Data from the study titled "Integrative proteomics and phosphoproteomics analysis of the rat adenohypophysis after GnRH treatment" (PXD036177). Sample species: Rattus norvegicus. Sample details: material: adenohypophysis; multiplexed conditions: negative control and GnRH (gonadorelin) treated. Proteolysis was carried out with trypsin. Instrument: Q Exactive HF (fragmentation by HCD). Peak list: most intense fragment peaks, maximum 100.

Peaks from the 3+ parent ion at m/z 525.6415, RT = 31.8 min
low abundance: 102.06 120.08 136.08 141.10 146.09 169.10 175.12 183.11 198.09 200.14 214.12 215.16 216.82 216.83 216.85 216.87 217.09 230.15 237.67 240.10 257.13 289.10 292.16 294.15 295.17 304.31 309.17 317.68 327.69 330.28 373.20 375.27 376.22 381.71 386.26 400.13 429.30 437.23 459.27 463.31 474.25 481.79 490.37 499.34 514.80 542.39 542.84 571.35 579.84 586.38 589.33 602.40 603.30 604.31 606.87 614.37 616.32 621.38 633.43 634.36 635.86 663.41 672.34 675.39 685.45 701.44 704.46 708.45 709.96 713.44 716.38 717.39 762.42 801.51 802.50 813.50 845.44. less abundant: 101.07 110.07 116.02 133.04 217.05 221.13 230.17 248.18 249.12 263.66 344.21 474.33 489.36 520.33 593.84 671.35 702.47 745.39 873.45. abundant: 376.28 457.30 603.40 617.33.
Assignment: (tmt)-NIC(cam)QQVNIK(tmt)
Confidence: 0.99
Molecular formula: C62[13C]8H121N17[15N]2O19S
Calculated mass: 1573.9016 Da
Bond coverage: 8 of 8
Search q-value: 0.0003
Precursor neutral mass: 1573.903 Da
Peak identities: y1 +K(tmt) at 376.28 | y2 +I at 489.36 | y3 +N at 603.40 | y4 +V at 702.47 | b1 +(tmt)-N at 344.21 | b2 +I at 457.30 | b3 +C(cam) at 617.33 | b4 +Q at 745.39 | b5 +Q at 873.45 | y3-17 at 586.38 | y4-17 at 685.45 | y5-17 at 813.50 | a2 at 429.30 | a3 at 589.33 | a4 at 717.39 | imm. Q at 101.07 | imm. C(cam) at 133.04 | tag ion at 230.17